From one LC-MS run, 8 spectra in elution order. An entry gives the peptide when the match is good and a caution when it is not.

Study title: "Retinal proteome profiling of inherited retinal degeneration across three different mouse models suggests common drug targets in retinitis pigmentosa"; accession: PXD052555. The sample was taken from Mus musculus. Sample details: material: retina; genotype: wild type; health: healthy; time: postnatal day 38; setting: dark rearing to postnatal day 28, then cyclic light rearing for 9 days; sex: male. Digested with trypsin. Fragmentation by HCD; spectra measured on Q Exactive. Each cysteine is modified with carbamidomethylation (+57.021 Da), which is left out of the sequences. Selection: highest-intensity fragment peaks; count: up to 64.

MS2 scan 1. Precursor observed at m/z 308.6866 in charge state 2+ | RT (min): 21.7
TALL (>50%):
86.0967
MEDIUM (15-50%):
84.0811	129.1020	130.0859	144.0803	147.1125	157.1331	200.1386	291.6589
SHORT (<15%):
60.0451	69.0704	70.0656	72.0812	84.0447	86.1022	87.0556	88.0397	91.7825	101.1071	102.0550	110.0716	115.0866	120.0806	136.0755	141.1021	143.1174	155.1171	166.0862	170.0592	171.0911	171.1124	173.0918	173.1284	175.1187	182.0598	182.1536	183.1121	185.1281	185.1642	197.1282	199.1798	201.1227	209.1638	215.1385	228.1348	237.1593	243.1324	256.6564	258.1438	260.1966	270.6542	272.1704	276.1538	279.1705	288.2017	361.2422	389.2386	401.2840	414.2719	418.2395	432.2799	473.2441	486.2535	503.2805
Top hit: not identified

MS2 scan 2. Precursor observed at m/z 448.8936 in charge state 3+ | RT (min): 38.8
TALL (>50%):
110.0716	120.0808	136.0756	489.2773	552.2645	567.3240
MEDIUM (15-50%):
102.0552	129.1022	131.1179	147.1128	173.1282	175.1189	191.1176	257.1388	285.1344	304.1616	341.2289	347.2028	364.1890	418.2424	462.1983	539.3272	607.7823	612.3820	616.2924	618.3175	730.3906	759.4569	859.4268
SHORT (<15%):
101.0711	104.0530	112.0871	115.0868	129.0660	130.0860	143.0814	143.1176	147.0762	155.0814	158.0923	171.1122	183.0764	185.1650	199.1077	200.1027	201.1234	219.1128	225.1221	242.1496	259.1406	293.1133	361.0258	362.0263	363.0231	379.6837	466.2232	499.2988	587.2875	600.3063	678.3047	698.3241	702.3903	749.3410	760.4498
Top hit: LQAQWEREER
Posterior probability: 0.90
Other possibilities: none found
Peak identities: 101.07: Q immonium | 102.06: E immonium | 112.09: R-NH3 immonium | 158.09: y1-NH3 | 175.12: y1 | 225.12: b2-NH3 | 242.15: b2 | 304.16: y2 | 552.26: y8 2+ | 607.78: y9-NH3 2+ | 616.29: y9 2+

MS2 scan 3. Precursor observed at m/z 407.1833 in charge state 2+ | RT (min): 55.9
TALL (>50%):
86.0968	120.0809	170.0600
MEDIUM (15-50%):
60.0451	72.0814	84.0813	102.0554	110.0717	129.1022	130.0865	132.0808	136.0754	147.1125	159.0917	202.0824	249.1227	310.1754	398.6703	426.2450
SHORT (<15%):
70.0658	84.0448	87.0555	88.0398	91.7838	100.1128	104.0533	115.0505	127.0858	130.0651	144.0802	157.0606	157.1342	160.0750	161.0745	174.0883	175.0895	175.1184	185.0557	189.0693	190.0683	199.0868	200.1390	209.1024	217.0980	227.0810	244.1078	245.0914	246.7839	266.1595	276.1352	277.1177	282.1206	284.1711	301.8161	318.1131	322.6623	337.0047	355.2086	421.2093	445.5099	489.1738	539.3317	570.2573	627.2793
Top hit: no peptide assigned

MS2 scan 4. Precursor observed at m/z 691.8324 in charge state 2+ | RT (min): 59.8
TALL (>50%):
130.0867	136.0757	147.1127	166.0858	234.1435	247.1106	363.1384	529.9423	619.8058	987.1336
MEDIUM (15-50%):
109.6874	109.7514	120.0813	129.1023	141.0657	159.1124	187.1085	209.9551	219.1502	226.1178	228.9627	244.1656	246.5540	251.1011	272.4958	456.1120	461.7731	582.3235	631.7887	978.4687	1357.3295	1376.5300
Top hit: none found

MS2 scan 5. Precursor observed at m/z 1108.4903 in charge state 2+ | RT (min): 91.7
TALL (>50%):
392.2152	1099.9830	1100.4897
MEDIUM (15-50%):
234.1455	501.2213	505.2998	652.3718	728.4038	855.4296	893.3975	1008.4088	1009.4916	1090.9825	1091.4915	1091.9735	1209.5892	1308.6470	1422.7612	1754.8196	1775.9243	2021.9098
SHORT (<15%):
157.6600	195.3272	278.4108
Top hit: unidentified

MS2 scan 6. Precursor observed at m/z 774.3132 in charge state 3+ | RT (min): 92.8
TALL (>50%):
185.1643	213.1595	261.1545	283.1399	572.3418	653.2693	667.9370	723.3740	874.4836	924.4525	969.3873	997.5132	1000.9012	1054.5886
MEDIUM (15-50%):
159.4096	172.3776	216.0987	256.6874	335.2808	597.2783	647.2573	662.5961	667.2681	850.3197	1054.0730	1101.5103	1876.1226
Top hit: no reliable match

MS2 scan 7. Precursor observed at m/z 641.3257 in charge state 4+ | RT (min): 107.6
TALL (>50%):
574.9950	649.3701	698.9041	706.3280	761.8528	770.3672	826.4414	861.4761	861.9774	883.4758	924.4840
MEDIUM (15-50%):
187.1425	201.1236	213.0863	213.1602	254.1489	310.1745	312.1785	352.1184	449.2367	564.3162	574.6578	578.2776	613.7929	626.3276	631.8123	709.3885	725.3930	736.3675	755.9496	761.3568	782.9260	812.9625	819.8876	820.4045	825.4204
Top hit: AGAPPGLFNVVQGGAATGQFLCHHR
Posterior probability: 0.90
Other possibilities: none found
Peak identities: 312.18: y2 | 449.24: y3 | 564.32: b7 | 578.28: y9 2+ | 613.79: y10 2+ | 626.33: int. PPGLFN | 706.33: y13 2+ | 761.36: y14-H2O 2+ | 761.85: y14-NH3 2+ | 770.37: y14 2+ | 819.89: y15 2+ | 825.42: b9 | 924.48: b10

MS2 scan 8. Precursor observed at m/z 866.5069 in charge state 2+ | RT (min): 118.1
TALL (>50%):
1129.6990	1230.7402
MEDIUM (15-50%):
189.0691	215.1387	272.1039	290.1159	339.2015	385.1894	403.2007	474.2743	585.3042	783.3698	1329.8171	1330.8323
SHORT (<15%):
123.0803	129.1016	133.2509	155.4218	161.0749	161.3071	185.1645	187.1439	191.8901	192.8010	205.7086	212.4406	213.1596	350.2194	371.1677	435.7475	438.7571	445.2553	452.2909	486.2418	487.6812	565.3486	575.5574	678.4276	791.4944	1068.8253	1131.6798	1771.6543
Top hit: GMTLVTPLQLLLFASK
Posterior probability: 0.90
Other possibilities: none found
Peak identities: 129.10: y1-H2O | 161.07: a2 | 185.16: int. LV-CO | 187.14: int. TL-CO | 189.07: b2 | 213.16: int. LV | 215.14: int. TL | 272.10: b3-H2O | 290.12: b3 | 339.20: int. PLQ | 385.19: b4-H2O | 403.20: b4 | 565.35: y10 2+ | 585.30: b6-H2O | 678.43: y6 | 791.49: y7 | 1129.70: y10 | 1230.74: y11 | 1329.82: y12